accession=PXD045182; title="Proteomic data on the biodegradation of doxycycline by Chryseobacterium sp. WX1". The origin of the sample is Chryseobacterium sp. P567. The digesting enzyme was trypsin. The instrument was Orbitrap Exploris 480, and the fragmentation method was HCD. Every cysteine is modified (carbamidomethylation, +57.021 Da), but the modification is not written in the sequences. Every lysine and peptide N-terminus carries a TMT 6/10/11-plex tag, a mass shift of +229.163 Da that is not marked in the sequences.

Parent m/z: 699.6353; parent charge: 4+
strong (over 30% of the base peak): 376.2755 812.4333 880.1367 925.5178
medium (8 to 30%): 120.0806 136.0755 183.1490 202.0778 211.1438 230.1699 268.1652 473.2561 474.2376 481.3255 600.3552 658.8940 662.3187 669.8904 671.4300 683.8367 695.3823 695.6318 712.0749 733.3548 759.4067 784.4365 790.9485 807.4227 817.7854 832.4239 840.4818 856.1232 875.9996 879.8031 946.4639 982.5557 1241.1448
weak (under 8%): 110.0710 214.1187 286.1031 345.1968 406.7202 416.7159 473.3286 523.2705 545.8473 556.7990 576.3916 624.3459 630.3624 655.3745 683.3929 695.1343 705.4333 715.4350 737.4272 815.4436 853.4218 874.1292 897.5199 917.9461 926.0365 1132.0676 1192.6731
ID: DTSEAVNVAVEIPEELKDK plus a sodium ion in place of a proton (+21.982 Da), site not determined
How sure: highly likely, 90%
Other contenders: none in contention
Protein: 2Fe-2S iron-sulfur cluster binding domain-containing protein (EU348_20020, A0A411DSN3)
Position in protein: 15-33
Fragment annotation: 230.17 [tag ion], 345.20 [b1], 376.28 [y1], 481.33 [y4^2], 545.85 [y5^2], 655.37 [y13^3], 658.89 [y7^2], 662.32 [b4], 695.13 [precursor-H2O^4], 695.38 [precursor-NH3^4], 695.63 [precursor-NH3^4 M+1], 712.07 [y15^3], 715.44 [y8^2], 733.35 [b5], 790.95 [y9^2], 817.79 [y18^3], 832.42 [b6], 840.48 [y10^2], 876.00 [y11^2], 946.46 [b7], 982.56 [y13^2]